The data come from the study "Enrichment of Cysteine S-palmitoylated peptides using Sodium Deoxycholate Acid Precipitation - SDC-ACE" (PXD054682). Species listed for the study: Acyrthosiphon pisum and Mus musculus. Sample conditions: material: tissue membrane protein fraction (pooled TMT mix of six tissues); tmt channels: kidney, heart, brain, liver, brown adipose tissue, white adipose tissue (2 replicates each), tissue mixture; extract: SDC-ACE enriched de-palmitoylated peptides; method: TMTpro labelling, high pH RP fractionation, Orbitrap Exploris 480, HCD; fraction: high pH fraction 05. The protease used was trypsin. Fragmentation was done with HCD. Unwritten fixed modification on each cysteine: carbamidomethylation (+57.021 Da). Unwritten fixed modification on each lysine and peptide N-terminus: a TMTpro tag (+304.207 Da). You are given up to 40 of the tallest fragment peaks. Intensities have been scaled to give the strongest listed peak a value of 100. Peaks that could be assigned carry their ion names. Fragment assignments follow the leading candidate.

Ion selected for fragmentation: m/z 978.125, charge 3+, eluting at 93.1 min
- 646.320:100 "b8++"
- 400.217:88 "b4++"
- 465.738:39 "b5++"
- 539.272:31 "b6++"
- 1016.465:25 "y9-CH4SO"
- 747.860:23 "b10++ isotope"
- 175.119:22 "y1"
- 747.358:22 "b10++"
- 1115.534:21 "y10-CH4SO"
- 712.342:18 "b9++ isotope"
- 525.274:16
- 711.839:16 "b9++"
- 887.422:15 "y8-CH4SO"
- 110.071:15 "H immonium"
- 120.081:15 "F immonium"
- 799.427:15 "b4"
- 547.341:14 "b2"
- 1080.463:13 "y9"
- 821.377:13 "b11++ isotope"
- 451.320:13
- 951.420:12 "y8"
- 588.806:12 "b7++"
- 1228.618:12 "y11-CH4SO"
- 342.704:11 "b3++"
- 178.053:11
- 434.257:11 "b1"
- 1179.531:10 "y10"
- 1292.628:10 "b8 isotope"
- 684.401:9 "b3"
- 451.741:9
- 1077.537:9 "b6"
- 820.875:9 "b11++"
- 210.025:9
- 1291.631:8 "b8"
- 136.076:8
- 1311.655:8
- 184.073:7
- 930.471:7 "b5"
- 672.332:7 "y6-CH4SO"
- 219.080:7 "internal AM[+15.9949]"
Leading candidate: ELHDMFVDMAM[+15.9949]LVESQGEM[+15.9949]IDR
Match confidence: confident
Chemical formula: C117[13C]7H199N29[15N]2O42S4
Calculated mass: 2931.3447 Da
Bonds covered: 15 of 21
Precursor neutral mass: 2931.353 Da
Residues whose order the peaks leave open: S15-D21